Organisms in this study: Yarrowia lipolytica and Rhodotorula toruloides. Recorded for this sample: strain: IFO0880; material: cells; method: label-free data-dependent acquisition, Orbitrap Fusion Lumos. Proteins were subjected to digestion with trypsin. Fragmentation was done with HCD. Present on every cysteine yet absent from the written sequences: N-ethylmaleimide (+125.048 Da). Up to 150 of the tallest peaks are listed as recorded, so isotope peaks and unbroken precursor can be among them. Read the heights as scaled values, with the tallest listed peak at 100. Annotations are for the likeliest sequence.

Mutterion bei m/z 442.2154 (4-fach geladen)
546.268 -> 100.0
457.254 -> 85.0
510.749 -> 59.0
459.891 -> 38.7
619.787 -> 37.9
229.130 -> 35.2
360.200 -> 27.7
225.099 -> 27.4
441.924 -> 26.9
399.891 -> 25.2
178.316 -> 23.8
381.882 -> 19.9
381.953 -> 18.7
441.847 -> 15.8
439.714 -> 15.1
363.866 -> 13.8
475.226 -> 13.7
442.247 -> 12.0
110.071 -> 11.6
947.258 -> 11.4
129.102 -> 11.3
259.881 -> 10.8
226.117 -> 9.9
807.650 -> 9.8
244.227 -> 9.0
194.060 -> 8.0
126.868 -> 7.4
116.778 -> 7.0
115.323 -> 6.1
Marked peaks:
360.200: y3
457.254: y4
229.130: y4^2
225.099: b2
439.714: b9^2
475.226: b10^2
510.749: b11^2
546.268: b12^2
619.787: b13^2
226.117: int. PQ
110.071: imm(H)
Putative peptide: SHSSLASAHAAAM[Oxidation]APQGR
Assignment confidence: fairly confident, 90%
Modifications: oxidation on M13
Elemental formula: C71H116N26O25S
Theoretical neutral mass: 1764.8326 Da
Precursor mass error: -0.0 ppm
Matched intensity: 61%
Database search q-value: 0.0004
Precursor neutral mass: 1764.832 Da
Residues whose order the peaks leave open: S1-H2, S3-H9, Q16-R18